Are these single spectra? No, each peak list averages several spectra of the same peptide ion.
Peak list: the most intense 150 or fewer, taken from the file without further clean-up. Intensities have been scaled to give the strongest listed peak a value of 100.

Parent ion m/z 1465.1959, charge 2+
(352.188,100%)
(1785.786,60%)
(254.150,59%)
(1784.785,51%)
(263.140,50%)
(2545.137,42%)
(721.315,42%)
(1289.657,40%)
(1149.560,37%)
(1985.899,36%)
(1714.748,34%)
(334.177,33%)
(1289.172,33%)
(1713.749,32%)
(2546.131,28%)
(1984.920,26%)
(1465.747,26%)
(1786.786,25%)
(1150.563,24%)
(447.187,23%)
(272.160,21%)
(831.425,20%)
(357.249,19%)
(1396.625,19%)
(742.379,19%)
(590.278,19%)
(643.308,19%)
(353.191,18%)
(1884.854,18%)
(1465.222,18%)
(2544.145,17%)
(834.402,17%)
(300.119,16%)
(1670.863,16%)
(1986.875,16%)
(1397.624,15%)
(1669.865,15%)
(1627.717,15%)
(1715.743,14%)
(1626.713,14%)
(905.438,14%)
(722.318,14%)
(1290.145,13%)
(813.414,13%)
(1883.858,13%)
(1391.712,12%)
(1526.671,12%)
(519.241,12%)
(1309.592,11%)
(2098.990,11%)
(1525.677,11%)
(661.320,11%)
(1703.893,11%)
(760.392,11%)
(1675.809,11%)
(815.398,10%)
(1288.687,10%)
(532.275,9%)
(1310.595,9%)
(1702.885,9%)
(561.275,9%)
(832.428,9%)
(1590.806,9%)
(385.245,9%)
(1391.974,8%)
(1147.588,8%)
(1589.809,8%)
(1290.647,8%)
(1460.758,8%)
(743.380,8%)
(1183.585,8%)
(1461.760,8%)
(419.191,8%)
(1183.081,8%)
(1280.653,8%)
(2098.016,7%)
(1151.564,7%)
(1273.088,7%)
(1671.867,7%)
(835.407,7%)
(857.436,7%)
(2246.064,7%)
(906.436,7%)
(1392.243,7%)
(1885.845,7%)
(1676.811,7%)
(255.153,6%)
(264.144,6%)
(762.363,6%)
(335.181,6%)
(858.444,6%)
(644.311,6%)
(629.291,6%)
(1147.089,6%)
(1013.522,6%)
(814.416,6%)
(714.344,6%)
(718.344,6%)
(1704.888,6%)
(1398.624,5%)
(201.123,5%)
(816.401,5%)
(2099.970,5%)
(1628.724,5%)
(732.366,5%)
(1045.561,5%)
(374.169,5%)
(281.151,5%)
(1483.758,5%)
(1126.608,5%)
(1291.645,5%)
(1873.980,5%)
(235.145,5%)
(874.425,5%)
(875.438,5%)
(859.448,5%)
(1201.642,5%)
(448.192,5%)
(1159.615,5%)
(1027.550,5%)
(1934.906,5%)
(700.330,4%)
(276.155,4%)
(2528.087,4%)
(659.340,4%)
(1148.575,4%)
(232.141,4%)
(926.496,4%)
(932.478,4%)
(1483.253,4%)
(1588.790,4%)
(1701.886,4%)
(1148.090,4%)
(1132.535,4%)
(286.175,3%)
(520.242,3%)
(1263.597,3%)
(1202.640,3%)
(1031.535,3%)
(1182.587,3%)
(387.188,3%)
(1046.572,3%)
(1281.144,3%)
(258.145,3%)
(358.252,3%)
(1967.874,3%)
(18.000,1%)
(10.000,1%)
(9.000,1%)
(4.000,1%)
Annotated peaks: 276.155 (y2), 1526.671 (y13), 1884.854 (y17), 1985.899 (y18), 2098.990 (y19), 2246.064 (y20), 2545.137 (y23), 1273.088 (y23++), 201.123 (b2), 272.160 (b3), 385.245 (b4), 831.425 (b8), 1045.561 (b10), 258.145 (y2-H2O), 387.188 (y3-H2O), 1132.535 (y10-H2O), 1967.874 (y18-H2O), 2528.087 (y23-NH3), 254.150 (b3-H2O), 813.414 (b8-H2O), 926.496 (b9-H2O), 1027.550 (b10-H2O), 1126.608 (b11-H2O), 357.249 (a4), 286.175 (internal TAI), 300.119 (internal PSD), 447.187 (internal PSDF), 661.320 (internal PSDFIT), 255.153 (b3-H2O M+1), 358.252 (a4 M+1), 448.192 (internal PSDF M+1), 814.416 (b8-H2O M+1), 832.428 (b8 M+1), 1046.572 (b10 M+1), 1885.845 (y17 M+1), 1986.875 (y18 M+1), 2099.970 (y19 M+1), 2546.131 (y23 M+1)
Likeliest peptide: VTAIPSDFITVASTESC(cam)PFAIMAN(deam)EEK (probable, 90%)
Mods: carbamidomethylation on C17 and deamidation on N24; Theoretical neutral mass: 2928.3773 Da; Cleavages seen: 9 of 26; Order not shown by the fragments: V1-T2, P5-D7, V11-T14, E15-E25, E26-K27

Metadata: Organism: Escherichia coli. Ions fragmented via HCD.